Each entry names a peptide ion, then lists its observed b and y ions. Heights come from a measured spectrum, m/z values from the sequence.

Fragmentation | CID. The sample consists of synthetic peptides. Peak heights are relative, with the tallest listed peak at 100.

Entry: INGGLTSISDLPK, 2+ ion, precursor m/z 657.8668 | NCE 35
> (228.1343,7) b(2)
> (244.1656,17) y(2)
> (285.1557,3) b(3)
> (342.1772,14) b(4)
> (357.2496,17) y(3)
> (455.2613,7) b(5)
> (472.2766,9) y(4)
> (515.7926,2) y(10)++
> (544.3033,6) y(11)++
> (556.3090,7) b(6)
> (559.3086,32) y(5)
> (601.3248,16) y(12)++
> (643.3409,6) b(7)
> (672.3926,15) y(6)
> (756.4250,9) b(8)
> (759.4247,53) y(7)
> (843.4570,5) b(9)
> (860.4724,100) y(8)
> (958.4840,16) b(10)
> (973.5565,14) y(9)
> (1030.5779,12) y(10)
> (1071.5681,16) b(11)
> (1087.5994,55) y(11)
> (1168.6208,4) b(12)
> (1201.6423,4) y(12)

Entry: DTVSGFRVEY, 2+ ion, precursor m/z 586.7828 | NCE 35
> (182.0812,17) y(1)
> (217.0819,8) b(2)
> (311.1237,7) y(2)
> (316.1503,10) b(3)
> (385.6952,1) y(6)++
> (403.1823,20) b(4)
> (410.1922,9) y(3)
> (429.2112,3) y(7)++
> (431.7245,2) b(8)++
> (460.2038,5) b(5)
> (478.7455,43) y(8)++
> (496.2458,49) b(9)++
> (529.2693,1) y(9)++
> (566.2933,25) y(4)
> (607.2722,9) b(6)
> (713.3617,21) y(5)
> (763.3734,20) b(7)
> (770.3832,52) y(6)
> (857.4152,100) y(7)
> (862.4418,33) b(8)
> (956.4836,17) y(8)
> (991.4843,71) b(9)

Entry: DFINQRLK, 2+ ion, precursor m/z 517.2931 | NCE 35
> (260.1969,3) y(2)
> (263.1026,35) b(2)
> (329.7034,11) y(5)++
> (376.1867,6) b(3)
> (386.2454,34) y(6)++
> (387.6983,2) b(6)++
> (416.2980,10) y(3)
> (459.7796,100) y(7)++
> (490.2296,4) b(4)
> (544.3566,15) y(4)
> (618.2882,1) b(5)
> (658.3995,81) y(5)
> (771.4835,25) y(6)
> (774.3893,11) b(6)
> (887.4734,14) b(7)

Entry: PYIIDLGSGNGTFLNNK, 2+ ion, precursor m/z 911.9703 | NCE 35
> (261.1557,10) y(2)
> (374.2074,30) b(3)
> (375.1987,23) y(3)
> (454.2352,1) y(8)++
> (487.2915,15) b(4)
> (488.2827,21) y(4)
> (602.3184,48) b(5)
> (611.3148,1) y(12)++
> (635.3511,22) y(5)
> (715.4025,24) b(6)
> (725.3702,2) y(14)++
> (736.3988,9) y(6)
> (772.4240,14) b(7)
> (793.4203,23) y(7)
> (859.4560,12) b(8)
> (863.4440,2) y(16)++
> (916.4775,1) b(9)
> (964.4847,36) y(9)
> (1030.5204,9) b(10)
> (1051.5167,36) y(10)
> (1087.5419,2) b(11)
> (1108.5382,100) y(11)
> (1188.5895,6) b(12)
> (1221.6222,45) y(12)
> (1335.6580,6) b(13)
> (1336.6492,49) y(13)
> (1448.7421,9) b(14)
> (1449.7333,36) y(14)
> (1562.8173,14) y(15)
> (1676.8279,2) b(16)

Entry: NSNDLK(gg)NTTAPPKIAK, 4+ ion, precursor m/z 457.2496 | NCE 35
> (147.1128,2) y(1)
> (186.1321,1) y(5)+++
> (202.0822,10) b(2)
> (230.1681,2) y(4)++
> (316.1252,1) b(3)
> (327.2209,11) y(6)++
> (331.2340,2) y(3)
> (347.5415,8) y(10)+++
> (362.7394,10) y(7)++
> (393.6907,15) b(6)++
> (413.2633,39) y(8)++
> (428.2541,43) y(11)+++
> (431.1521,14) b(4)
> (450.7121,10) b(7)++
> (463.7871,16) y(9)++
> (465.9488,30) y(12)+++
> (499.2548,5) b(13)+++
> (501.2360,4) b(8)++
> (504.2911,14) y(13)+++
> (520.8086,92) y(10)++
> (536.9495,36) b(14)+++
> (542.3054,86) y(14)+++
> (544.2361,14) b(5)
> (551.7598,3) b(9)++
> (556.3817,6) y(5)
> (560.6285,12) b(15)+++
> (571.3161,100) y(15)+++
> (587.2784,2) b(10)++
> (635.8047,2) b(11)++
> (641.8775,8) y(11)++
> (653.4344,13) y(6)
> (698.4196,2) y(12)++
> (724.4716,5) y(7)
> (755.9330,2) y(13)++
> (786.3741,3) b(6)
> (825.5193,2) y(8)

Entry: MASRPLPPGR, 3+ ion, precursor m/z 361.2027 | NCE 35
> (175.1190,12) y(1)
> (203.0849,7) b(2)
> (213.6266,12) y(4)++
> (232.1404,1) y(2)
> (272.1390,2) b(5)++
> (318.6950,2) y(6)++
> (329.1932,36) y(3)
> (377.2074,7) b(7)++
> (396.7456,2) y(7)++
> (426.2459,17) y(4)
> (440.2616,58) y(8)++
> (446.2180,2) b(4)
> (454.2446,5) b(9)++
> (475.7802,100) y(9)++
> (543.2708,1) b(5)
> (656.3549,6) b(6)

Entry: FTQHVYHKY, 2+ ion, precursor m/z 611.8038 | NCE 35
> (249.1234,3) b(2)
> (310.1761,18) y(2)
> (377.1819,2) b(3)
> (388.6899,8) b(6)++
> (423.7165,1) y(6)++
> (447.2350,12) y(3)
> (457.2194,3) b(7)++
> (487.7458,4) y(7)++
> (514.2408,6) b(4)
> (521.2668,100) b(8)++
> (538.2696,5) y(8)++
> (709.3668,9) y(5)
> (776.3726,12) b(6)
> (846.4257,15) y(6)
> (913.4315,22) b(7)
> (974.4843,3) y(7)

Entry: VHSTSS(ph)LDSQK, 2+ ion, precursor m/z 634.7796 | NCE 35
> (237.1346,57) b(2)
> (256.6268,1) b(5)++
> (275.1714,2) y(2)
> (324.1666,10) b(3)
> (362.2034,32) y(3)
> (422.6761,1) y(7)++
> (425.2143,1) b(4)
> (454.1815,1) b(8)++
> (473.1999,1) y(8)++
> (477.2303,15) y(4)
> (497.6975,2) b(9)++
> (561.7268,6) b(10)++
> (585.2454,100) y(10)++
> (590.3144,4) y(5)
> (679.2447,1) b(6)
> (792.3287,5) b(7)
> (844.3448,5) y(7)
> (907.3557,25) b(8)
> (945.3925,4) y(8)
> (994.3878,2) b(9)
> (1032.4246,67) y(9)
> (1122.4463,6) b(10)

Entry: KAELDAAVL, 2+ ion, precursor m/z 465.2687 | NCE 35
> (132.1019,3) y(1)
> (231.1703,6) y(2)
> (350.1872,4) b(7)++
> (399.7214,52) b(8)++
> (442.2660,3) b(4)
> (557.2930,2) b(5)
> (628.3301,3) b(6)
> (699.3672,34) b(7)
> (798.4356,100) b(8)

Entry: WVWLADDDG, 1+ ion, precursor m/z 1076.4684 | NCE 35
> (421.1201,2) y(4)
> (472.2343,21) b(3)
> (492.1573,7) y(5)
> (585.3184,36) b(4)
> (605.2413,21) y(6)
> (656.3555,37) b(5)
> (771.3824,24) b(6)
> (791.3206,100) y(7)
> (886.4094,44) b(7)
> (1001.4363,80) b(8)

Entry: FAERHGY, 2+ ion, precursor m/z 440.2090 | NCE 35
> (182.0812,19) y(1)
> (219.1128,36) b(2)
> (239.1026,44) y(2)
> (266.6350,2) y(4)++
> (321.1613,27) b(5)++
> (331.1562,18) y(5)++
> (348.1554,9) b(3)
> (349.6721,100) b(6)++
> (366.6748,59) y(6)++
> (376.1616,17) y(3)
> (504.2565,19) b(4)
> (532.2626,40) y(4)
> (641.3154,66) b(5)
> (661.3052,96) y(5)
> (698.3369,12) b(6)
> (732.3423,29) y(6)

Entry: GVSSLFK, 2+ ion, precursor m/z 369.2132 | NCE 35
> (147.1128,2) y(1)
> (157.0972,27) b(2)
> (244.1292,2) b(3)
> (291.1683,18) y(5)++
> (294.1812,3) y(2)
> (340.7025,4) y(6)++
> (407.2653,2) y(3)
> (444.2453,1) b(5)
> (494.2973,5) y(4)
> (581.3293,100) y(5)
> (591.3137,2) b(6)